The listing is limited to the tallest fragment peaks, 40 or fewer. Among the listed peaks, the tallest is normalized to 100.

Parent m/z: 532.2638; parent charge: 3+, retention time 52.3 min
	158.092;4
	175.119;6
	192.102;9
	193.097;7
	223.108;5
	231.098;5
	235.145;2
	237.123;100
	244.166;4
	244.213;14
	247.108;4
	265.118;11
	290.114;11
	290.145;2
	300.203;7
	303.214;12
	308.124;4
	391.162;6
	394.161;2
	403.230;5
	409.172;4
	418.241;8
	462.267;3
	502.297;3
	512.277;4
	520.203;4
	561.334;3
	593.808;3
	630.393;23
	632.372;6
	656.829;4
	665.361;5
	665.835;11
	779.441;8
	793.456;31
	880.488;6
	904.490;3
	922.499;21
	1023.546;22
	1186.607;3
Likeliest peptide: TYGSYTEYVIDRK
ID confidence: secure, 99%
Next best: none close
Theoretical neutral mass: 1593.7675 Da | Precursor error: +1.3 ppm | Bond coverage: 8 of 12 | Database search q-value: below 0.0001 | Protein match: ethanolamine kinase (EHI_152340, C4LSS1) | Position in protein: 116-128 | Species: Entamoeba histolytica | Observed mass: 1593.770 Da | Residues the ladder does not order: T1-Y2, G3-S4, V9-I10, R12-K13
Fragment assignments:
- internal TE, 231.098
- a_2, 237.123
- b_2-H2O, 247.108
- b_2, 265.118
- internal YGS-H2O, 290.114
- y_2, 303.214
- internal YGS, 308.124
- b_4-H2O, 391.162
- internal YTE, 394.161
- b_4, 409.172
- y_3, 418.241
- y_8^2, 512.277
- y_9^2, 593.808
- y_5, 630.393
- y_11-H2O^2, 656.829
- y_11^2, 665.835
- y_6, 793.456
- y_7-H2O, 904.490
- y_7, 922.499
- y_8, 1023.546
- y_9, 1186.607

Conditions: The sample was prepared from Entamoeba histolytica HM-1:IMSS. Sample conditions: strain: HM-1:IMSS; material: trophozoites; genotype: empty vector (pEhEx-HA mock); treatment: DSP crosslinking; medium: BIS medium; extract: anti-HA co-immunoprecipitation eluate. Protease for the digest: trypsin. Spectra from Orbitrap Fusion Lumos.